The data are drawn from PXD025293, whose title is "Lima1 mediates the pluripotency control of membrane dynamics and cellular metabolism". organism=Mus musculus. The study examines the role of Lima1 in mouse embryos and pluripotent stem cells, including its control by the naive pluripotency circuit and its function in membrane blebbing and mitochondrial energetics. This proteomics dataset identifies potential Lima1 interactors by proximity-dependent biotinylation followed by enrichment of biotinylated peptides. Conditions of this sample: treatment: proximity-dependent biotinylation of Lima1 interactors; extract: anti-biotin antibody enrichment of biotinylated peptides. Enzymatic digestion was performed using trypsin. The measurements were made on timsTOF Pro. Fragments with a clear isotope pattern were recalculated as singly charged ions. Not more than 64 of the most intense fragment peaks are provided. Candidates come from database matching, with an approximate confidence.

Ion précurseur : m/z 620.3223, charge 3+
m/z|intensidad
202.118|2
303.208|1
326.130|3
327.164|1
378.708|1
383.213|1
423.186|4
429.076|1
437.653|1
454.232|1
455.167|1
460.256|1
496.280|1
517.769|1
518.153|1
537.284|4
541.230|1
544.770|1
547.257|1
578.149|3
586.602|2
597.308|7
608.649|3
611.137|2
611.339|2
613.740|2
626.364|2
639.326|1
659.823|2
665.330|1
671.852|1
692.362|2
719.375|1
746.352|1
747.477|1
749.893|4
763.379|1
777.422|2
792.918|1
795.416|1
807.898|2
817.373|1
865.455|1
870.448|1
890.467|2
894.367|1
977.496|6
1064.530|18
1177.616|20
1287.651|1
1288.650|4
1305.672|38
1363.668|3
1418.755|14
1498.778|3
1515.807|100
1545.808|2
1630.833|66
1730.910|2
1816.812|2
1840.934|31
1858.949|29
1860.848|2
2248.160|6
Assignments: 597.31 is y5, 890.47 is y7, 977.50 is y8, 1064.53 is y9, 1177.62 is y10, 1305.67 is y11, 1418.76 is y12, 1515.81 is y13, 1630.83 is y14, 865.46 is y15++, 795.42 is b7, 1287.65 is y11-H2O, 1288.65 is y11-NH3, 1498.78 is y13-NH3, 749.89 is y13-NH3++, 326.13 is b3-H2O, 423.19 is b4-H2O, 544.77 is b10-H2O++, 1858.95 is parent
Top hit: EVDPLQISSHRPHTSR
Posterior probability: 0.99
Formula: C78H127N27O26 | Calculated monoisotopic mass: 1857.9446 Da | Explained intensity: 75% | Backbone bonds with an ion: 10 of 15 | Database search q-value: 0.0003 | Organism: Mus musculus | Observed mass: 1857.945 Da